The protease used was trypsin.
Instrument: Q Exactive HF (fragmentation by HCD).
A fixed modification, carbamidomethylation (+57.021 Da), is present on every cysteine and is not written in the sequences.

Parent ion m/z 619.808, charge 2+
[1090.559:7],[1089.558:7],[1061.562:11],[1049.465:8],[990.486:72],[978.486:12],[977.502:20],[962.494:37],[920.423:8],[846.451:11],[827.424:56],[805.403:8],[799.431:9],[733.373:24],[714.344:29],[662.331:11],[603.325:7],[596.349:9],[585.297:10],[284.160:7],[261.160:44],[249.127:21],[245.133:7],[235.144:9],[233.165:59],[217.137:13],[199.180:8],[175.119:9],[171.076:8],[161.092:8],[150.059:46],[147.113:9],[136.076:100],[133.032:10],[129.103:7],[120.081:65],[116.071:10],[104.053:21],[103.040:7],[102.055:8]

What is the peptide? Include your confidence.
ALREDELYVM [confident, 99%]

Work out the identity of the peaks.
immonium E at 102.055 | immonium M at 104.053 | immonium Y at 136.076 | y1 at 150.059 | y2 at 249.127 | b5 at 585.297 | b6 at 714.344 | a7 at 799.431 | b7 at 827.424 | a8 at 962.494 | b8 at 990.486 | a9 at 1061.562 | b9 at 1089.558 | b9 iso1 at 1090.559

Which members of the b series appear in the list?
b5, b6, b7, b8 and b9.

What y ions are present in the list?
y1 and y2.

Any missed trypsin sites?
Cleavage was missed after R3, for a total of 1.

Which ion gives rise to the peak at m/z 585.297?
The annotation at m/z 585.297 is b5, which stands for the first 5 residues (ALRED), charge 1+.